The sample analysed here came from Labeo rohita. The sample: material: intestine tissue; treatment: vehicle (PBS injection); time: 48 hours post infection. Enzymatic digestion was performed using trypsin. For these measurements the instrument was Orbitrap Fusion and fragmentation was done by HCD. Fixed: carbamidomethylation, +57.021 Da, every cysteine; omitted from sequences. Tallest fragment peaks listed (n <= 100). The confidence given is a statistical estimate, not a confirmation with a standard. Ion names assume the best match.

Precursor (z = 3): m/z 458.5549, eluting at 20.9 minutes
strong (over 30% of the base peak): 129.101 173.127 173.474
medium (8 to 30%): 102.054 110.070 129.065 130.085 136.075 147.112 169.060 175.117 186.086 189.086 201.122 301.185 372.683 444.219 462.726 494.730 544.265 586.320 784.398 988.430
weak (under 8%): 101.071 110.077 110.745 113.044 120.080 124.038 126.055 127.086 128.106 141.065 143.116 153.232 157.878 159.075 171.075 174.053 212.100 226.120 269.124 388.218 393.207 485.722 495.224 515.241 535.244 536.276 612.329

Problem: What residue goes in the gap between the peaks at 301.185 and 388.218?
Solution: Subtraction gives 87.033, which matches the residue mass of serine (S) (87.032).

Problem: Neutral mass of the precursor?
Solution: The calculation (m/z − 1.00728) × 3 returns 1372.643 Da.

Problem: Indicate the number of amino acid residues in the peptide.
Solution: The peptide is 14 residues long.

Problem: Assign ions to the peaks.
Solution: imm. Q 101.07, imm. H 110.07, y1-H2O 129.10, y1-NH3 130.09, y1 147.11, b2-NH3 169.06, b2 186.09, b3-H2O 269.12, y3 301.19, y4 388.22, y10-CH4SO^2+ 462.73, y10-H2O^2+ 485.72, y10^2+ 494.73, y11^2+ 544.27, y8 784.40

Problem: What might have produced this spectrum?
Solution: GQTVGM[+15.9949]GTTHSPGK
Match confidence: 0.99
Also possible: -

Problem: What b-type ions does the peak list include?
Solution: b2.